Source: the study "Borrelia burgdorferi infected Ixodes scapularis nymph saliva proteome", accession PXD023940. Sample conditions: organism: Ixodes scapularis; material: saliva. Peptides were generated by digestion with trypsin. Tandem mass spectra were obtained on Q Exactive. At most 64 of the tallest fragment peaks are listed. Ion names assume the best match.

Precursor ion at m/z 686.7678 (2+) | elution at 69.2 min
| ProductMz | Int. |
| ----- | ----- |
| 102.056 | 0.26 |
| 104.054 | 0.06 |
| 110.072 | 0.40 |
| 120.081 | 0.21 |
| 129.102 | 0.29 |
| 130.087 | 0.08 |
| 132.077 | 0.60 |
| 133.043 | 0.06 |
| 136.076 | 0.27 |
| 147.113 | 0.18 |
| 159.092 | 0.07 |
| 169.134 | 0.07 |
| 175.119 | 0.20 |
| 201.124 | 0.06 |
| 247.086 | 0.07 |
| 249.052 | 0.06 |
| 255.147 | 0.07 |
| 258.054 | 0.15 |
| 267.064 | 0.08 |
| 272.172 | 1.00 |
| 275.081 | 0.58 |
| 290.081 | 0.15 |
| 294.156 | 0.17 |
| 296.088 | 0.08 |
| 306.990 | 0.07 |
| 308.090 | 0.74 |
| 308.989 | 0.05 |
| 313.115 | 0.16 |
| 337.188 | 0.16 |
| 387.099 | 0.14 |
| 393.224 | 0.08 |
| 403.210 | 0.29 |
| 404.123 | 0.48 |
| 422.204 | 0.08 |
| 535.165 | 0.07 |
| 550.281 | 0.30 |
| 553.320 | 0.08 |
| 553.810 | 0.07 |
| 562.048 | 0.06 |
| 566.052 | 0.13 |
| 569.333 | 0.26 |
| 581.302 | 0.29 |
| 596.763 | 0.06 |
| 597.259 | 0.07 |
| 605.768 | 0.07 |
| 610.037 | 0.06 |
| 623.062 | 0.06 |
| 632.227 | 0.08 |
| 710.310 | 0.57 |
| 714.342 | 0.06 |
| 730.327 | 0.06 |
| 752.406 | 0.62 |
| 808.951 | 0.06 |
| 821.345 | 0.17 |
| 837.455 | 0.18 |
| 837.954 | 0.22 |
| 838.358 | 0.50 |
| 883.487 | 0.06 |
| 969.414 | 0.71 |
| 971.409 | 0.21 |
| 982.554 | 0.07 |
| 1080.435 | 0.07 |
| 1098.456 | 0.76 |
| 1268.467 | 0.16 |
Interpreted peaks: [(175.119, "y1 +R"), (272.172, "y2 +P"), (403.210, "y3 +M"), (550.281, "y4 +F"), (710.310, "y5 +C[+57.0215]"), (969.414, "y7 +MQ"), (1098.456, "y8 +E"), (275.081, "b2 +NC[+57.0215]"), (404.123, "b3 +E"), (535.165, "b4 +M"), (255.147, "y2-NH3"), (821.345, "y6-NH3"), (1080.435, "y8-H2O"), (258.054, "b2-NH3"), (387.099, "b3-NH3"), (247.086, "a2"), (290.081, "int C[+57.0215]E"), (102.056, "imm E"), (104.054, "imm M"), (120.081, "imm F"), (133.043, "imm C(cam)")]
Ranked matches:
1) NC[+57.0215]EMQC[+57.0215]FMPR, probability 0.99
Mass error: +1.3 ppm
Explained intensity: 47%
Bonds covered: 8 of 9
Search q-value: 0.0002
Taxon: Ixodes scapularis
Stretches of unproven order: N1-C2